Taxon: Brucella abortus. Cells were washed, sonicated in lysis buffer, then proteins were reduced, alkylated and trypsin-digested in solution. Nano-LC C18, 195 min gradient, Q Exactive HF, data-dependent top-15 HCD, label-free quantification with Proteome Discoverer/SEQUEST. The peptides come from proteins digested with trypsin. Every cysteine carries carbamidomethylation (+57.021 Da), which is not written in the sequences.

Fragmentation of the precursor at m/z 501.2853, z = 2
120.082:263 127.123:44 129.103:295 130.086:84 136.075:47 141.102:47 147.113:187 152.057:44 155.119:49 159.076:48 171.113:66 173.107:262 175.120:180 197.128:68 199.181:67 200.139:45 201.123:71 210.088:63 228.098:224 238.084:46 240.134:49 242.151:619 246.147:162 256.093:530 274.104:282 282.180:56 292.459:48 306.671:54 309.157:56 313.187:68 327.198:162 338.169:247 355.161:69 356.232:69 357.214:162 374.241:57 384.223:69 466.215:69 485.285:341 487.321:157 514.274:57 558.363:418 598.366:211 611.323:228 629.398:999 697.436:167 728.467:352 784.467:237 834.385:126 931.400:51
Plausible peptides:
  DGTVAALQVK, 0.99
Calculated monoisotopic mass: 1000.5553 Da
Precursor mass error: +0.7 ppm
Bond coverage: 6 of 9
Protein match: DUF1176 domain-containing protein (BruAb1_1498, Q57C08)
Position in protein: 154-163
Organism: Brucella abortus
Neutral mass: 1000.556 Da
Ions assigned: [(147.113, "y1"), (374.241, "y3"), (487.321, "y4"), (558.363, "y5"), (629.398, "y6"), (728.467, "y7"), (274.104, "b3"), (129.103, "y1-H2O"), (130.086, "y1-NH3"), (356.232, "y3-H2O"), (357.214, "y3-NH3"), (256.093, "b3-H2O"), (355.161, "b4-H2O"), (242.151, "int VAA"), (313.187, "int ALQ"), (384.223, "int AALQ")]